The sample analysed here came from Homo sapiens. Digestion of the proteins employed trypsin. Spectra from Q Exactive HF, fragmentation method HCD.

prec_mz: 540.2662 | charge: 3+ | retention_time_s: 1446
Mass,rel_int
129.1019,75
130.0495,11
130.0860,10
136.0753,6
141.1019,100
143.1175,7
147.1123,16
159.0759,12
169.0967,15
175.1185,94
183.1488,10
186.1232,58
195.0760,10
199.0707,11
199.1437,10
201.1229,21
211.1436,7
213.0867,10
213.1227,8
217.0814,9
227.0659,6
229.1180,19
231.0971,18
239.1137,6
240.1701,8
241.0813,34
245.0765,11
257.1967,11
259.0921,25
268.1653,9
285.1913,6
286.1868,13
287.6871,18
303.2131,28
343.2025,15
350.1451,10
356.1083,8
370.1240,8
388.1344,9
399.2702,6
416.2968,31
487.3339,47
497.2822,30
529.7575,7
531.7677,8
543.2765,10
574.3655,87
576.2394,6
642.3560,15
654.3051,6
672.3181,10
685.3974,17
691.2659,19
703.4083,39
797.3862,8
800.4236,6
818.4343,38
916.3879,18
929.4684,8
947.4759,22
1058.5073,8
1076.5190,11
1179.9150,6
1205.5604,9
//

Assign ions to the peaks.
SA internal 159.0759 | y1 175.1185 | b1 186.1232 | ES-H2O internal 199.0707 | VE-CO internal 201.1229 | ES internal 217.0814 | ED-H2O internal 227.0659 | VE internal 229.1180 | EE-CO internal 231.0971 | EE-H2O internal 241.0813 | ED internal 245.0765 | a2 257.1967 | EE internal 259.0921 | b2-NH3 268.1653 | b2 285.1913 | y2-NH3 286.1868 | y5^2+ 287.6871 | y2 303.2131 | y6-H2O^2+ 343.2025 | EEE-H2O internal 370.1240 | EEE internal 388.1344 | y3-NH3 399.2702 | y3 416.2968 | y4 487.3339 | y9-H2O^2+ 529.7575 | b4 543.2765 | y5 574.3655 | b5-H2O 654.3051 | b5 672.3181 | y6-H2O 685.3974 | y6 703.4083 | y7-H2O 800.4236 | y7 818.4343 | b7 916.3879 | y8-H2O 929.4684 | y8 947.4759 | y9-H2O 1058.5073 | y9 1076.5190 | y10 1205.5604

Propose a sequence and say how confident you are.
[+57.0215]-KVEEEEDESALKR
Estimated confidence: very likely, 90%

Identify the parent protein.
DNA replication licensing factor MCM6 (MCM6, Q14566), residues 733 to 745.

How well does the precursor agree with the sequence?
The theoretical value, m/z 540.2688, yields a relative error of -4.8 ppm.